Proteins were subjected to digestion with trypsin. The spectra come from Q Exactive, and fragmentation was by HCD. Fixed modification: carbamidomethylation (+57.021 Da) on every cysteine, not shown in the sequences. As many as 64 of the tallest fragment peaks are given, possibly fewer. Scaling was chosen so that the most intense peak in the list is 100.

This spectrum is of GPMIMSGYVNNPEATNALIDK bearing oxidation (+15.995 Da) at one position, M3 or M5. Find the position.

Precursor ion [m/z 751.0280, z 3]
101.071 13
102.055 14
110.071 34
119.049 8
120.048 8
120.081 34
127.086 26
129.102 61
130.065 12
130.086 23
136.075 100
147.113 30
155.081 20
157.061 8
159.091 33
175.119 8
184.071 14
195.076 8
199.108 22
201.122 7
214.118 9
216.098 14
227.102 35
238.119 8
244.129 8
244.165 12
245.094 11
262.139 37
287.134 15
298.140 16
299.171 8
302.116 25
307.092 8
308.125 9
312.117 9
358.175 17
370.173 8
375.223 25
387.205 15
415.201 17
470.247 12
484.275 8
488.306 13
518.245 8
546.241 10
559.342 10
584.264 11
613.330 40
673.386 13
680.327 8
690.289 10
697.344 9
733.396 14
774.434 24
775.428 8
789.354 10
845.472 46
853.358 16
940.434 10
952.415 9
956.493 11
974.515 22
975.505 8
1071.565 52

M3 fits b(3) at 302.116 and b(4) at 415.201; the alternative, M5, fails to. The site turns out to be M3: GPM(ox)IMSGYVNNPEATNALIDK.

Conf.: firm
Annotated peaks:
  102.055 imm(E)
  127.086 a(2)
  129.102 y(1)-H2O
  130.086 y(1)-NH3
  136.075 imm(Y)
  147.113 y(1)
  155.081 b(2)
  199.108 internal PE-CO
  214.118 internal VN
  216.098 internal TN
  227.102 internal PE
  238.119 b(3)-CH4SO
  244.129 y(2)-H2O
  245.094 internal PM(ox)
  262.139 y(2)
  287.134 internal ATN
  298.140 internal PEA
  299.171 internal NAL
  302.116 b(3)
  308.125 internal SGY
  375.223 y(3)
  387.205 a(4)
  415.201 b(4)
  488.306 y(4)
  518.245 a(5)
  546.241 b(5)
  559.342 y(5)
  584.264 internal PEATNA
  673.386 y(6)
  690.289 b(7)
  774.434 y(7)
  789.354 b(8)-CH4SO
  845.472 y(8)
  853.358 b(8)
  974.515 y(9)
  1071.565 y(10)